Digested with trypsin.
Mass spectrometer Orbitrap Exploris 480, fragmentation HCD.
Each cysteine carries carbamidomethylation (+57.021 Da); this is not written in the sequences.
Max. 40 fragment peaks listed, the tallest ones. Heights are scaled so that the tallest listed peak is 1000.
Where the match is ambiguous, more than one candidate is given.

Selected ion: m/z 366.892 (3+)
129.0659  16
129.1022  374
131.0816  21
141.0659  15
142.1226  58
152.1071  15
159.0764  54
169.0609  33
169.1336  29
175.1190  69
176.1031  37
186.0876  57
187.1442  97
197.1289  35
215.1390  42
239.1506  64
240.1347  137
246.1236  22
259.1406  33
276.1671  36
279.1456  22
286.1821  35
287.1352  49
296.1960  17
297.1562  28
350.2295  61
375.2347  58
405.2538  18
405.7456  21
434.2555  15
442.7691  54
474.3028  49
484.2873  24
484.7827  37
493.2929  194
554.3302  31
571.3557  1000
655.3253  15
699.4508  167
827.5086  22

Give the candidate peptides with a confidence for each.
1) ITGQKPVVTR [almost certain, 99%]

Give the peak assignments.
internal TG-CO = 131.0816 | internal TG-H2O = 141.0659 | internal TG = 159.0764 | y1 = 175.1190 | internal GQ = 186.0876 | a2 = 187.1442 | b2-H2O = 197.1289 | b2 = 215.1390 | y2-NH3 = 259.1406 | y2 = 276.1671 | y5 2+ = 286.1821 | internal TGQ = 287.1352 | internal PVV = 296.1960 | y6 2+ = 350.2295 | y3 = 375.2347 | y7-H2O 2+ = 405.2538 | y7-NH3 2+ = 405.7456 | y8-NH3 2+ = 434.2555 | y8 2+ = 442.7691 | y4 = 474.3028 | y9-H2O 2+ = 484.2873 | y9-NH3 2+ = 484.7827 | y9 2+ = 493.2929 | y5-NH3 = 554.3302 | y5 = 571.3557 | y6 = 699.4508 | y7 = 827.5086

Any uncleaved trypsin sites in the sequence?
Missed sites: 0.

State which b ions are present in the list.
b2.

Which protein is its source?
Large ribosomal subunit protein uL5 (rplE, A0A857DH85), residues 60 to 69.